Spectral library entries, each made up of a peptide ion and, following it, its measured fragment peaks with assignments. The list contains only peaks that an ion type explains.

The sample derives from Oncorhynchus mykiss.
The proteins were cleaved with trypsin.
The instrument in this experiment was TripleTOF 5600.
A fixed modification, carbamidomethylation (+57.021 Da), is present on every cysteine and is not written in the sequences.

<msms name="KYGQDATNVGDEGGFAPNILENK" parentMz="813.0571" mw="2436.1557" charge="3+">
<ms2>
  <pt mz="261.156" intensity="29" annotation="y2"/>
  <pt mz="315.165" intensity="45" annotation="internal-TNV"/>
  <pt mz="325.188" intensity="40" annotation="internal-PNI"/>
  <pt mz="390.204" intensity="23" annotation="y3"/>
  <pt mz="503.284" intensity="34" annotation="y4"/>
  <pt mz="575.239" intensity="100" annotation="b5-NH3"/>
  <pt mz="592.271" intensity="16" annotation="b5"/>
  <pt mz="616.360" intensity="27" annotation="y5"/>
  <pt mz="730.413" intensity="14" annotation="y6"/>
  <pt mz="746.353" intensity="34" annotation="b7-H2O"/>
  <pt mz="764.362" intensity="18" annotation="b7"/>
  <pt mz="810.440" intensity="25" annotation="y7-NH3"/>
  <pt mz="827.460" intensity="87" annotation="y7"/>
  <pt mz="878.385" intensity="23" annotation="b8"/>
  <pt mz="898.498" intensity="36" annotation="y8"/>
  <pt mz="977.468" intensity="19" annotation="b9"/>
  <pt mz="1045.573" intensity="16" annotation="y9"/>
  <pt mz="1159.605" intensity="18" annotation="y11"/>
</ms2>
</msms>
Conf.: 0.99

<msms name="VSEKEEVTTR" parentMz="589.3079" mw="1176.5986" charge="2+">
<ms2>
  <pt mz="258.152" intensity="11" annotation="y2-H2O"/>
  <pt mz="276.163" intensity="11" annotation="y2"/>
  <pt mz="431.729" intensity="22" annotation="y7++"/>
  <pt mz="476.281" intensity="22" annotation="y4"/>
  <pt mz="487.250" intensity="17" annotation="y8-H2O++"/>
  <pt mz="580.305" intensity="17" annotation="precursor-H2O++"/>
  <pt mz="605.324" intensity="84" annotation="y5"/>
  <pt mz="734.364" intensity="100" annotation="y6"/>
  <pt mz="801.406" intensity="11" annotation="b7"/>
  <pt mz="862.458" intensity="56" annotation="y7"/>
  <pt mz="991.503" intensity="40" annotation="y8"/>
  <pt mz="1078.532" intensity="17" annotation="y9"/>
</ms2>
</msms>
Conf.: 0.99

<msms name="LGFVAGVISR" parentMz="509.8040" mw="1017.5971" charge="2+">
<ms2>
  <pt mz="318.184" intensity="18" annotation="b3"/>
  <pt mz="375.201" intensity="4" annotation="internal-GFVA"/>
  <pt mz="474.305" intensity="4" annotation="y4"/>
  <pt mz="501.297" intensity="4" annotation="precursor-NH3++"/>
  <pt mz="531.324" intensity="45" annotation="y5"/>
  <pt mz="545.311" intensity="4" annotation="b6"/>
  <pt mz="585.343" intensity="4" annotation="y6-NH3"/>
  <pt mz="602.357" intensity="100" annotation="y6"/>
  <pt mz="701.420" intensity="30" annotation="y7"/>
  <pt mz="848.503" intensity="10" annotation="y8"/>
  <pt mz="905.520" intensity="20" annotation="y9"/>
</ms2>
</msms>
Conf.: 0.99

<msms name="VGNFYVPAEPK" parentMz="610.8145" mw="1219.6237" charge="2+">
<ms2>
  <pt mz="234.123" intensity="12" annotation="internal-NF-CO"/>
  <pt mz="244.165" intensity="26" annotation="y2"/>
  <pt mz="262.122" intensity="3" annotation="internal-NF"/>
  <pt mz="271.141" intensity="20" annotation="b3"/>
  <pt mz="298.141" intensity="22" annotation="internal-PAE"/>
  <pt mz="319.140" intensity="5" annotation="internal-GNF"/>
  <pt mz="355.197" intensity="11" annotation="y3-H2O"/>
  <pt mz="390.213" intensity="9" annotation="a4"/>
  <pt mz="397.207" intensity="5" annotation="internal-VPAE"/>
  <pt mz="418.213" intensity="8" annotation="b4"/>
  <pt mz="425.183" intensity="8" annotation="internal-NFY"/>
  <pt mz="482.207" intensity="4" annotation="internal-GNFY"/>
  <pt mz="541.294" intensity="100" annotation="y5"/>
  <pt mz="564.243" intensity="8" annotation="b5-NH3"/>
  <pt mz="581.278" intensity="10" annotation="b5"/>
  <pt mz="601.825" intensity="7" annotation="precursor-H2O++"/>
  <pt mz="640.367" intensity="41" annotation="y6"/>
  <pt mz="680.341" intensity="5" annotation="b6"/>
  <pt mz="803.420" intensity="61" annotation="y7"/>
  <pt mz="950.503" intensity="20" annotation="y8"/>
  <pt mz="1064.550" intensity="12" annotation="y9"/>
  <pt mz="1104.523" intensity="7" annotation="y10-NH3"/>
  <pt mz="1121.571" intensity="17" annotation="y10"/>
</ms2>
</msms>
Conf.: 0.90